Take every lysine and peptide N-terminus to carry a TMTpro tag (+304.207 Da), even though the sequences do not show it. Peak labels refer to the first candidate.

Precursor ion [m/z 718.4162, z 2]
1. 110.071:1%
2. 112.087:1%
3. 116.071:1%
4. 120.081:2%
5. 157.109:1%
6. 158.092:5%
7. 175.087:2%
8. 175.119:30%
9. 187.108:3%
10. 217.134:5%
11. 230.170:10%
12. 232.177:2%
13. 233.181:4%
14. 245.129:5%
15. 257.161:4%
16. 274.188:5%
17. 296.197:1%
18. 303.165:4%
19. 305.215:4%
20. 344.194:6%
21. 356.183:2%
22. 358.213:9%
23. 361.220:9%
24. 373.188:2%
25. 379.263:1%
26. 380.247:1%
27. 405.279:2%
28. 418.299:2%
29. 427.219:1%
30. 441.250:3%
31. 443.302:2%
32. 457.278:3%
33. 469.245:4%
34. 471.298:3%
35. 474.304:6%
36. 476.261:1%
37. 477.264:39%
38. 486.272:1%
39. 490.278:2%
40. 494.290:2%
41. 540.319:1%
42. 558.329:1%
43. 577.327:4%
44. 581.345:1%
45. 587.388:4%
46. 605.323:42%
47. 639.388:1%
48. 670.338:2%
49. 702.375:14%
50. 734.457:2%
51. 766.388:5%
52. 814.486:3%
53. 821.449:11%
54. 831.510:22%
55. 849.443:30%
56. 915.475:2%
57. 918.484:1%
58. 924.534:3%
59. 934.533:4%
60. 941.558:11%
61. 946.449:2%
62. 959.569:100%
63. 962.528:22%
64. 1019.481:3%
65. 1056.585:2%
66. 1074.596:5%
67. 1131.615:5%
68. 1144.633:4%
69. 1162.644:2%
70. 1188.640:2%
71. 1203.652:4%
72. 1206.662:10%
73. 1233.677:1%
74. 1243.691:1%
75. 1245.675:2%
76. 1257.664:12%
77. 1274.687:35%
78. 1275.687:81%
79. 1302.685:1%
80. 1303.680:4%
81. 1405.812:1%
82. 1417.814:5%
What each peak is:
y1 +R: 175.119
y2 +V: 274.188
y3 +S: 361.220
y4 +I: 474.304
y5 +L: 587.388
y6 +F: 734.457
y7 +P: 831.510
y8 +Q: 959.569
y9 +D: 1074.596
b2 +GD: 477.264
b3 +Q: 605.323
b4 +P: 702.375
b5 +F: 849.443
b6 +L: 962.528
b8 +IS: 1162.644
y1-H2O: 157.109
y1-NH3: 158.092
y2-NH3: 257.161
y3-NH3: 344.194
y4-NH3: 457.278
y7-NH3: 814.486
y8-H2O: 941.558
y9-H2O: 1056.585
b8-H2O: 1144.633
b9-H2O: 1243.691
a3: 577.327
a5: 821.449
a6: 934.533
int(SV): 187.108
int(PF-CO): 217.134
int(PF): 245.129
int(PFL): 358.213
int(QPF): 373.188
int(PFLI): 471.298
int(QPFL): 486.272
int(PFLIS): 558.329
Imm-R-NH3: 112.087
Imm-F: 120.081
tag ion: 305.215
Top hit: GDQPFLISVR [99%]
Modifications: only the fixed ones
Elemental formula: C59[13C]7H107N15[15N]2O18
Calculated mass: 1434.8156 Da
Precursor mass error: +1.6 ppm
Source protein: Low-density lipoprotein receptor-related protein 2 (Lrp2, A2ARV4)
Protein positions: 1744-1753
Taxon: Mus musculus
Observed mass: 1434.818 Da

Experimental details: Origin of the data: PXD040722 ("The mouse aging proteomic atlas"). This sample is of Mus musculus origin. Recorded for this sample: strain: C57BL/6J; genotype: wild type; mixed in run: ages 6, 15, 24 and 30 months. Proteins were proteolysed with trypsin. Spectrometer: Orbitrap Fusion Lumos.